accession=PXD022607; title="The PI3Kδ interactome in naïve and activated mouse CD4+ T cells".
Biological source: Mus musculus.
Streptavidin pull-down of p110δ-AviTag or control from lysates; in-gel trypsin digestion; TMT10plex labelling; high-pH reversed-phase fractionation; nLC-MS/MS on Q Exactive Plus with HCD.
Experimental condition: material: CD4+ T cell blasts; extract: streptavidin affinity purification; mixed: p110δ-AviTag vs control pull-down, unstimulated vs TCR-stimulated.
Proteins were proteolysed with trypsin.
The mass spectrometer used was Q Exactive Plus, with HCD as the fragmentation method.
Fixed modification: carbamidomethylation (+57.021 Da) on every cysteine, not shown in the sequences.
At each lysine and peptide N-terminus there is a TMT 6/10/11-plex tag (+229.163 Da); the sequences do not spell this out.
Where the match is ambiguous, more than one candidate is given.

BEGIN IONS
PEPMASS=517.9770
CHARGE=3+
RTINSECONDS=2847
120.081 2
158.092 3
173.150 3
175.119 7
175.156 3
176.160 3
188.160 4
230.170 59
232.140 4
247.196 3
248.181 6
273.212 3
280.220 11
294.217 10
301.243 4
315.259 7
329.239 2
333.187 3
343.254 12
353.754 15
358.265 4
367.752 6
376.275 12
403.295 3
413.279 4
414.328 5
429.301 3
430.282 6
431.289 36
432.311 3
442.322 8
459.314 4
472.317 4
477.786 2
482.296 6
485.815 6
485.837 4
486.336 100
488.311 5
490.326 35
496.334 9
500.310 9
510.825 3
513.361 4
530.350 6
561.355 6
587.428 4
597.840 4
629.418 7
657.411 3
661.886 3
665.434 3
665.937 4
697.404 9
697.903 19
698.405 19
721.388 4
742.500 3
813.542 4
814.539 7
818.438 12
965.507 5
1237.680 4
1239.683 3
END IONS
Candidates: {"KFPCGQK": "90%"}
Mods: only the fixed ones; Calculated mass: 1550.9212 Da; Error: -7.7 ppm; Matched intensity: 23%; Measured neutral mass: 1550.909 Da; Order not shown by the fragments: G5-Q6
Peak annotations: 230.17 = whole tag, 376.28 = y1, 818.44 = y5, 294.22 = b1^2, 561.36 = y3, 367.75 = b2^2, 965.51 = y6, 587.43 = b1, 813.54 = b3-H2O, 721.39 = y4, 358.27 = y1-H2O, 120.08 = immonium F